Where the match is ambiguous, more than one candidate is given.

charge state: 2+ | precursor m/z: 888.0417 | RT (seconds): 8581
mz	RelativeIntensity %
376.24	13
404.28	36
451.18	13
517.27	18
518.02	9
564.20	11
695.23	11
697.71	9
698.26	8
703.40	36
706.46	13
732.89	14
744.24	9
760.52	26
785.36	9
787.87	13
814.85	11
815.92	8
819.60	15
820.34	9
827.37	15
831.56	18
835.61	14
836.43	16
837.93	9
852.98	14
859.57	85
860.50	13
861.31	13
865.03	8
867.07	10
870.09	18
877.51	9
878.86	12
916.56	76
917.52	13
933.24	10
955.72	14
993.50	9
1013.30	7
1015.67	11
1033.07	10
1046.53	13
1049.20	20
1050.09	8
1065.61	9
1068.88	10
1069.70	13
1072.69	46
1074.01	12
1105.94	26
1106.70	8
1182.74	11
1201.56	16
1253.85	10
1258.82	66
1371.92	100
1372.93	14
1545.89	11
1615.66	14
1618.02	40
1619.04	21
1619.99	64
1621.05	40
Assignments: 706.46 (y6) | 819.60 (y7 +I) | 916.56 (y8 +P) | 1015.67 (y9 +V) | 1072.69 (y10 +G) | 1201.56 (y11 +E) | 1258.82 (y12 +G) | 1371.92 (y13 +L) | 404.28 (b1 +(tmtpro)-V) | 517.27 (b2 +L) | 703.40 (b4 +GE) | 760.52 (b5 +G) | 859.57 (b6 +V) | 1069.70 (b8 +PI) | 1182.74 (b9 +L) | 1253.85 (b10 +A) | 376.24 (a1) | 831.56 (a6) | 860.50 (b6 13C) | 917.52 (y8 13C) | 1372.93 (y13 13C)
Suggested sequence: (tmtpro)-VLGEGVPILASFLR, probability 0.99
Modified residues: a TMTpro tag on the N-terminus | Chemical formula: C77[13C]7H140N18[15N]2O21 | Precursor error: +0.6 ppm | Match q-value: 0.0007 | Protein: Cullin-associated NEDD8-dissociated protein 1 (Cand1, Q6ZQ38) | Location: 647-660 | Peptide ends: one end was not made by the enzyme | Order not fixed by the main ion series: S11-R14

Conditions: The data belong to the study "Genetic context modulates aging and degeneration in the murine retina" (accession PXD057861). Sample source (organism): Mus musculus. The proteins were cleaved with trypsin. How were the spectra acquired? On Orbitrap Eclipse, using CID. Expect fragment mass errors of up to 0.5 m/z.